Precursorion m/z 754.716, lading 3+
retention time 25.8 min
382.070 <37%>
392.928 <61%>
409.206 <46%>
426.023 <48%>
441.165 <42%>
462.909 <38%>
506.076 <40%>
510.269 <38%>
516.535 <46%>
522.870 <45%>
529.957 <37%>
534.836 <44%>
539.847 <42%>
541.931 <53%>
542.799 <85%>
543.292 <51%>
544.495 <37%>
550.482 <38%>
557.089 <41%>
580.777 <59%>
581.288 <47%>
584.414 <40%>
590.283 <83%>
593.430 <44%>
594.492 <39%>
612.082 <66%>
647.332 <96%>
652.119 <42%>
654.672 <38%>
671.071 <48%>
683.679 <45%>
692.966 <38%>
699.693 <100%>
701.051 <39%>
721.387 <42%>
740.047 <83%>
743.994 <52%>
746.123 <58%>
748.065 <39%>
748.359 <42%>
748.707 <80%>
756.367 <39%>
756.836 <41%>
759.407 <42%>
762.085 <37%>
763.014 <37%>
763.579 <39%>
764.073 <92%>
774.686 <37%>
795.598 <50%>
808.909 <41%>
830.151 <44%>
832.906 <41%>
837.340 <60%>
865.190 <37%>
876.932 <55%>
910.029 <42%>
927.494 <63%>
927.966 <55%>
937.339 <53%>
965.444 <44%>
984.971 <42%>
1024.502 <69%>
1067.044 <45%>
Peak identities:
| m/z | ion |
|---|---|
| 409.206 | y3 |
| 510.269 | b5 |
| 542.799 | y10^2+ |
| 580.777 | b11-H2O^2+ |
| 647.332 | b6 |
| 748.707 | parent-H2O^3+ |
| 876.932 | y16^2+ |
| 984.971 | b19^2+ |
| 1024.502 | y19^2+ |
Matches:
  TLASHHPADFTPAVHASLDKF | 0.90
Formula: C103H152N28O30 | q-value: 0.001 | Order not shown by the fragments: T1-L2, A3-H5, P7-T11, P12-L18, K20-F21

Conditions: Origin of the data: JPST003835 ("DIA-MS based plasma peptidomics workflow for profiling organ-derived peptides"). Species of origin: Mus musculus. The peptides were measured without protease digestion. Analysis was carried out on timsTOF HT.